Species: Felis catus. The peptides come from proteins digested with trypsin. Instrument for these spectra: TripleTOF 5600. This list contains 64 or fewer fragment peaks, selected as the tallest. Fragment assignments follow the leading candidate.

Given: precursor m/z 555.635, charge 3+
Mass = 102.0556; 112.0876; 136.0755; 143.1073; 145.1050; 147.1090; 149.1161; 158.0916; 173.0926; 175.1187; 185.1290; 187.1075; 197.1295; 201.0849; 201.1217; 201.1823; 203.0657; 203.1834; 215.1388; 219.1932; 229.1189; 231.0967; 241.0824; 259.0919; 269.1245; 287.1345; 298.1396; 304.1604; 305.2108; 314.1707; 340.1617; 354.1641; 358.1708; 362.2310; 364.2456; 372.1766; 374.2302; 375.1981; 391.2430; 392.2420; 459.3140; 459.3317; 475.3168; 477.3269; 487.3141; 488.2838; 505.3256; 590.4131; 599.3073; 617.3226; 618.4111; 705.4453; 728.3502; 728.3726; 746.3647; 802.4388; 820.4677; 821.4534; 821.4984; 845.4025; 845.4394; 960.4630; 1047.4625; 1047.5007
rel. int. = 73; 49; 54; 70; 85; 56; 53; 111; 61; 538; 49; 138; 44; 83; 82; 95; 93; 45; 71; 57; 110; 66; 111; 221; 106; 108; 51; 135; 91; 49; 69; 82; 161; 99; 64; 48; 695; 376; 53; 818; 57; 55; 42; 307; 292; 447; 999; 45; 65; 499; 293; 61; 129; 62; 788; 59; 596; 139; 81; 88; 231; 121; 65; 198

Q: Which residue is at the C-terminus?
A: Arginine, i.e. R.

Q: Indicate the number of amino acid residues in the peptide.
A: It has 12 residues.

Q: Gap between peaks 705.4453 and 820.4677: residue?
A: It works out to 115.0224, which fits aspartate (D) (residue mass 115.0269).

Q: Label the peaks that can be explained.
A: 505.3256 (b2), 392.2420 (b1), 746.3647 (y6), 820.4677 (b5), 175.1187 (y1), 617.3226 (y5), 488.2838 (y4), 375.1981 (y3), 477.3269 (a2), 618.4111 (b3), 487.3141 (b2-H2O), 845.4394 (y7), 259.0919 (internal EE), 1047.5007 (y9), 358.1708 (y3-NH3), 304.1604 (y2), 728.3502 (y6-H2O), 960.4630 (y8), 158.0916 (y1-NH3), 241.0824 (internal EE-H2O), 229.1189 (internal VE), 287.1345 (y2-NH3), 203.0657 (internal SD), 305.2108 (cleaved tag), 201.0849 (internal AE), 354.1641 (internal EEL-H2O), 201.1217 (internal LS), 102.0556 (immonium E), 231.0967 (internal EE-CO), 599.3073 (y5-H2O), 364.2456 (a1), 173.0926 (internal AE-CO), 705.4453 (b4), 112.0876 (immonium R-NH3), 185.1290 (internal LA), 314.1707 (internal ELA), 372.1766 (internal EEL), 590.4131 (a3)

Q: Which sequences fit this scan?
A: {"[iTRAQ8plex]-SLLSDVEELAER": 0.99}